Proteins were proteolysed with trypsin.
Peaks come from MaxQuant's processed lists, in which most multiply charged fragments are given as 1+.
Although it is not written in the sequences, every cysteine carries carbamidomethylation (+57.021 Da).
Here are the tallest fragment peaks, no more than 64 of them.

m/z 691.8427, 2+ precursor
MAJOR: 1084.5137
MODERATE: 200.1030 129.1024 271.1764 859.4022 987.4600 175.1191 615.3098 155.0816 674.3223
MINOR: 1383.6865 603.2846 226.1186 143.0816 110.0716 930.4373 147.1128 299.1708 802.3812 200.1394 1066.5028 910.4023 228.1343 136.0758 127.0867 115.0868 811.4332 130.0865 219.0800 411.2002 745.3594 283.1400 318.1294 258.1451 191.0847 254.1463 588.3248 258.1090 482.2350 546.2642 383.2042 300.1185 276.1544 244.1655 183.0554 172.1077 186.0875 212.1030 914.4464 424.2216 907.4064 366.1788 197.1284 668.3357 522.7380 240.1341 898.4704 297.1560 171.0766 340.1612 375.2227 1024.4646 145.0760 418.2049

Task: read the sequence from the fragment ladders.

The precursor ion at m/z 691.8427 carries charge 2+, so its neutral mass is 1381.671 Da.

In the y series, reading runs from the C-terminus and begins at water plus a proton (19.018):
y1 175.1191: +156.1013 = R
y? 418.2049: +243.0858 = a gap consistent with D + Q, or E + N, or G + W
y? 546.2642: +128.0593 = a gap consistent with Q, or A + G
y? 603.2846: +57.0204 = G
y? 674.3223: +71.0377 = A
y? 745.3594: +71.0371 = A
y? 802.3812: +57.0218 = G
y? 859.4022: +57.0210 = G
y? 930.4373: +71.0351 = A
y? 987.4600: +57.0227 = G
y? 1084.5137: +97.0537 = P
Step from the last y ion to MH+: 298.16 = an open gap

b series, read from the N-terminus, beginning at a proton (1.007):
b2 143.0816: +142.0743 = perhaps A + A
b3 200.1030: +57.0214 = G
b4 299.1708: +99.0678 = V

These steps get as far as {142.0743}GVPGAGGAAG{128.0593}{243.0858}R, leaving the gaps open.

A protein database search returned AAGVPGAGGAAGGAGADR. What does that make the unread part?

142.0743 Da is AA, whose residues add up to 142.074.
128.0593 Da is GA, whose residues add up to 128.059.
243.0858 Da is GAD, whose residues add up to 243.086.
The peptide's calculated mass is 1381.670 Da.

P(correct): 0.99
What each peak is:
a2 115.0868
internal PG-CO 127.0867
b2 143.0816
internal PG 155.0816
a3 172.1077
y1 175.1191
internal GAG 186.0875
internal VP 197.1284
b3 200.1030
internal PGA 226.1186
internal AGV 228.1343
a4 271.1764
internal PGAG 283.1400
b4 299.1708
internal PGAGG 340.1612
internal PGAGGA 411.2002
y4 418.2049
y6 546.2642
y7 603.2846
y8 674.3223
y9 745.3594
y10 802.3812
y11 859.4022
y12 930.4373
y13 987.4600
y14-H2O 1066.5028
y14 1084.5137